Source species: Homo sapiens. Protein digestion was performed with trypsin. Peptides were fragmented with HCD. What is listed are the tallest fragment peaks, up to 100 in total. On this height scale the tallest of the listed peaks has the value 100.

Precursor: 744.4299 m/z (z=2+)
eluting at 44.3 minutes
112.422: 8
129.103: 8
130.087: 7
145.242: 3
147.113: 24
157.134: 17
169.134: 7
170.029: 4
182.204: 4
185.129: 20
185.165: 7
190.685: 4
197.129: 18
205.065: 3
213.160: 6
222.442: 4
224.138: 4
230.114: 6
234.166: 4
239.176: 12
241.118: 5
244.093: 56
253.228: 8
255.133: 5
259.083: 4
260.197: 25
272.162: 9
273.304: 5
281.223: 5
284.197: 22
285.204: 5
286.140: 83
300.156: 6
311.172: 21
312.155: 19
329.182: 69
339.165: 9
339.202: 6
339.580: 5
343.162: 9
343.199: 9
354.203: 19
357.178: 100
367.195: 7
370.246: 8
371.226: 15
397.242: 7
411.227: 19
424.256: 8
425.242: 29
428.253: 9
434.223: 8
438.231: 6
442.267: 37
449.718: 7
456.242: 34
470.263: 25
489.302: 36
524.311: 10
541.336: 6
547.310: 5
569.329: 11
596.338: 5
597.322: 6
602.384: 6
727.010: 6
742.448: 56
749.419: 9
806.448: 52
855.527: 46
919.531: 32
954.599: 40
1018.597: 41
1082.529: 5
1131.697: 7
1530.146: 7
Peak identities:
* 147.11 = y_1+ +K
* 260.20 = y_2+ +L
* 489.30 = y_4+ +TQ
* 602.38 = y_5+ +I
* 749.42 = y_6+ +M[+15.9949]
* 806.45 = y_7+ +G
* 919.53 = y_8+ +L
* 1018.60 = y_9+ +V
* 1131.70 = y_10+ +I
* 286.14 = b_3+ +IGD
* 357.18 = b_4+ +A
* 470.26 = b_5+ +I
* 569.33 = b_6+ +V
* 129.10 = y_1-H2O+
* 130.09 = y_1-NH3+
* 370.25 = y_3-H2O+
* 371.23 = y_3-NH3+
* 742.45 = y_7-CH4SO+
* 855.53 = y_8-CH4SO+
* 954.60 = y_9-CH4SO+
* 339.17 = b_4-H2O+
* 329.18 = a_4+
* 442.27 = a_5+
* 541.34 = a_6+
* 244.09 = int(GDA)
* 284.20 = int(AIV)
* 300.16 = int(DAI)
* 343.20 = int(ITQ)
Call: IGDAIVLGM[+15.9949]ITQLK
Posterior probability: 99%
Modified residues: oxidation on M9; Formula: C66H118N16O20S; Calculated mass: 1486.8429 Da; Precursor mass error: +1.6 ppm; Share of listed intensity explained: 66%; From protein: DNA polymerase epsilon subunit 2 (POLE2, P56282); Protein positions: 178-191; Order taken from the database: I1-D3, T11-Q12